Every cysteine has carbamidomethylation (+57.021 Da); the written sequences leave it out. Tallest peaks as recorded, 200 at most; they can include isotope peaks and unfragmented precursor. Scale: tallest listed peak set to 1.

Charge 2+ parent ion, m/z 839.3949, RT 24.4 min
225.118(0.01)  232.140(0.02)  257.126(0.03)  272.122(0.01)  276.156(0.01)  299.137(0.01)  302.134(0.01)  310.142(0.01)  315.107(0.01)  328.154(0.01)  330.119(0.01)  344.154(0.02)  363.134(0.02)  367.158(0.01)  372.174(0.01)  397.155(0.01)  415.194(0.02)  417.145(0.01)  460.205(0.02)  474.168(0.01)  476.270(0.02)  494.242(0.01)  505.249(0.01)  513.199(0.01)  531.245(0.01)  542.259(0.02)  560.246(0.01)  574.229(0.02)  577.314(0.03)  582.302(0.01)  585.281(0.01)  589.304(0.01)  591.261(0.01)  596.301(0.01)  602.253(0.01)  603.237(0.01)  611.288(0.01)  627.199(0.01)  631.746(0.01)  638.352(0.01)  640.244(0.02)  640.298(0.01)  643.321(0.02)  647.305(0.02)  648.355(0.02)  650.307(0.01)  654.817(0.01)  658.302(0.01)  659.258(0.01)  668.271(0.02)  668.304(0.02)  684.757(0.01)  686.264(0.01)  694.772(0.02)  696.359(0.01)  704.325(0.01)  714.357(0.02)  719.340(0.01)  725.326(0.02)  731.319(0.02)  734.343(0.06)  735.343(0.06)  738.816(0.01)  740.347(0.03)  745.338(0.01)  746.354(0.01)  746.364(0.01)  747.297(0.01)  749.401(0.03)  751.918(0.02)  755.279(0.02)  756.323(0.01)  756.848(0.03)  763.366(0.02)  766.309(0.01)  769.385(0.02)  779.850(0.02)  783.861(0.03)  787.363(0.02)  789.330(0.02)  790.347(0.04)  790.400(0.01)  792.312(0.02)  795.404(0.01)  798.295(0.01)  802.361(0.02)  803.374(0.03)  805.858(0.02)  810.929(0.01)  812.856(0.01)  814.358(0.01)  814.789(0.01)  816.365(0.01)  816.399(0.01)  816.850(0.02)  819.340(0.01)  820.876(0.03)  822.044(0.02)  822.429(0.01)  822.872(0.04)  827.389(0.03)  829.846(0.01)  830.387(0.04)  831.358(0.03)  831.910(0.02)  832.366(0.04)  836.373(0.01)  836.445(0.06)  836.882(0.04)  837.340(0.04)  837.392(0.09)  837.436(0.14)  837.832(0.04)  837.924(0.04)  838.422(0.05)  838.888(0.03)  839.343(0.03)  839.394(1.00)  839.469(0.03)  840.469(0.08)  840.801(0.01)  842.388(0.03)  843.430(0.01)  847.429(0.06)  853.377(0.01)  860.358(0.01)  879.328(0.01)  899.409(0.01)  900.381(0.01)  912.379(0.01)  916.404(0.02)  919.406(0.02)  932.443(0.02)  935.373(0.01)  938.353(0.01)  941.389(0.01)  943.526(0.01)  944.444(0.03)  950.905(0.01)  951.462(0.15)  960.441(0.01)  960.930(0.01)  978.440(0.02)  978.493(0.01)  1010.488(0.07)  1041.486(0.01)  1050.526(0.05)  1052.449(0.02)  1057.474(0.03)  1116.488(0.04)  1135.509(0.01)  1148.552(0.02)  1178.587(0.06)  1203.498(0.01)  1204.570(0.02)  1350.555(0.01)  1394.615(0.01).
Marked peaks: 839.394 is parent 2+, 1010.488 is y9, 847.429 is y8, 734.343 is y7, 830.387 is parent-H2O 2+, 944.444 is b9, 831.358 is b8, 668.304 is b7, 344.154 is y3-NH3, 1204.570 is y11, 647.305 is y6, 232.140 is y2, 650.307 is b13-H2O 2+, 531.245 is b6
Sequences that fit:
* LSASDGHYISTQGEGR (prob. 90%)
PTMs: none
Calculated monoisotopic mass: 1676.7754 Da
Precursor neutral mass: 1676.775 Da

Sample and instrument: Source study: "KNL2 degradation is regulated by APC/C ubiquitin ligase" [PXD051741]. The analysed material came from Arabidopsis thaliana. Sample conditions: extract: IgG bead affinity purification, in-gel tryptic digest. The digestion used trypsin. MS instrument: maXis.